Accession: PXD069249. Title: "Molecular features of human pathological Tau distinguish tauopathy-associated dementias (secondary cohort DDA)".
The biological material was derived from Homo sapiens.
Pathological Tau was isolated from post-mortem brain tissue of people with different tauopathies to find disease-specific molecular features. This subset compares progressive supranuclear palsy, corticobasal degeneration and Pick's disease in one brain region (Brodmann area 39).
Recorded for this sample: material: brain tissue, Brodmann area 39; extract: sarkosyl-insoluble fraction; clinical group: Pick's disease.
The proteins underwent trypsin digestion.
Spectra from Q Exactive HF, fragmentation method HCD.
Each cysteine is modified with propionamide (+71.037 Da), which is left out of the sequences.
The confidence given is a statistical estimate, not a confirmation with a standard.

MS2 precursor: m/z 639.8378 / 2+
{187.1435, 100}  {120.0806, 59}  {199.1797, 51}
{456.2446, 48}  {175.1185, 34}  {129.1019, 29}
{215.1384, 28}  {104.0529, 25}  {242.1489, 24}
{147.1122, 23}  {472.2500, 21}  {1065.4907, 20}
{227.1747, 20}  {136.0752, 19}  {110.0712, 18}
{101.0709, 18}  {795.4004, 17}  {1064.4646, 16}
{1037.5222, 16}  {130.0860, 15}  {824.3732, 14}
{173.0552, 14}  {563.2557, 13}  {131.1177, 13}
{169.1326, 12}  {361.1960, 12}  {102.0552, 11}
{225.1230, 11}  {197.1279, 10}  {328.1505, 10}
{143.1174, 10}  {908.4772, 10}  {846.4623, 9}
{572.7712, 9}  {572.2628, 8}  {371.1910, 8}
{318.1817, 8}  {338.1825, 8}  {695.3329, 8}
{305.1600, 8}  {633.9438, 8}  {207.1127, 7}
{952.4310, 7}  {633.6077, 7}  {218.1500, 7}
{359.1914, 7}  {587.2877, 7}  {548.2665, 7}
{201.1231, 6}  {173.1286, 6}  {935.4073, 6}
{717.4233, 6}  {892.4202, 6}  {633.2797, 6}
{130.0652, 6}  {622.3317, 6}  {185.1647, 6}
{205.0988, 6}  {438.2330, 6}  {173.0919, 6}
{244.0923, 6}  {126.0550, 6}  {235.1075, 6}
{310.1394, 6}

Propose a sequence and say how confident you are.
#1 LQELGGTLEYR (0.99)

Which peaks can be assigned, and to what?
175.1185 (y1) | 338.1825 (y2) | 795.4004 (y7) | 908.4772 (y8) | 1037.5222 (y9) | 242.1489 (b2) | 371.1910 (b3) | 225.1230 (b2-NH3) | 101.0709 (imm. Q) | 102.0552 (imm. E) | 136.0752 (imm. Y)
Likely co-fragmented peptide: TLGDTGFMPPDK, 2+, precursor 639.81. Ions: 147.1122 (y1) | 215.1384 (b2) | 359.1914 (y3) | 456.2446 (y4) | 587.2877 (y5) | 892.4202 (y8) | 1064.4646 (y10)